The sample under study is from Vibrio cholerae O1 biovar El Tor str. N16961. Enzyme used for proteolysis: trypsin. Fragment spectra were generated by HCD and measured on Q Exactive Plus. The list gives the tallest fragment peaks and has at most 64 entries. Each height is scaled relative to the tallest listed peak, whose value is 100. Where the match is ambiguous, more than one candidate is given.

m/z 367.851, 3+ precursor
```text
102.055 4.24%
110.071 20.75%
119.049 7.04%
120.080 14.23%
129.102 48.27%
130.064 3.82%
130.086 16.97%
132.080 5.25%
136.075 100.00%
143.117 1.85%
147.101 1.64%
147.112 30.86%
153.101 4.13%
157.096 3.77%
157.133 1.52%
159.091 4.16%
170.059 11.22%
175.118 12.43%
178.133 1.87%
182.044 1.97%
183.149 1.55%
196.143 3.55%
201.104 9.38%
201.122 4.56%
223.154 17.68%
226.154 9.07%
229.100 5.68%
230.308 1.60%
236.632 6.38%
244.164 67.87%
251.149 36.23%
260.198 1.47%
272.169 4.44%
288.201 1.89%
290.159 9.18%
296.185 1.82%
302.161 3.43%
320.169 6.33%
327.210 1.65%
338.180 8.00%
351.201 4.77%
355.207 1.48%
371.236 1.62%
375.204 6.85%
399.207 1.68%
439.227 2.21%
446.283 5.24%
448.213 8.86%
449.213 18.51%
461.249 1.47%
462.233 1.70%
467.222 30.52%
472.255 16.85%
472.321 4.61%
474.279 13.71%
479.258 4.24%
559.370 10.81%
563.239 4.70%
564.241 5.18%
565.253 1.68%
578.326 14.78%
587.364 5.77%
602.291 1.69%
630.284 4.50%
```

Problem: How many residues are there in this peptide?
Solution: Number of residues: 9.

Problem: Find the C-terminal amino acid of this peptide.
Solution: Lysine, written K.

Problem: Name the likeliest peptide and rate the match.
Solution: HLSEYPMPK (99%)

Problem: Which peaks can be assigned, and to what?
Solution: 102.055 (E immonium); 110.071 (H immonium); 129.102 (y1-H2O); 130.086 (y1-NH3); 136.075 (Y immonium); 147.112 (y1); 201.104 (internal-PM-CO); 201.122 (internal-LS); 223.154 (a2); 226.154 (y2-H2O); 229.100 (internal-PM); 236.632 (y4++); 244.164 (y2); 251.149 (b2); 320.169 (b3-H2O); 338.180 (b3); 375.204 (y3); 439.227 (a4); 449.213 (b4-H2O); 467.222 (b4); 472.255 (y4); 602.291 (a5); 630.284 (b5)

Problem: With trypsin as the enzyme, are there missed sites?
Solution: No site was missed.

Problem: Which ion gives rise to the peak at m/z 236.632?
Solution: Peak at m/z 236.632, assigned y4++: the last 4 residues (PMPK), charge 2+.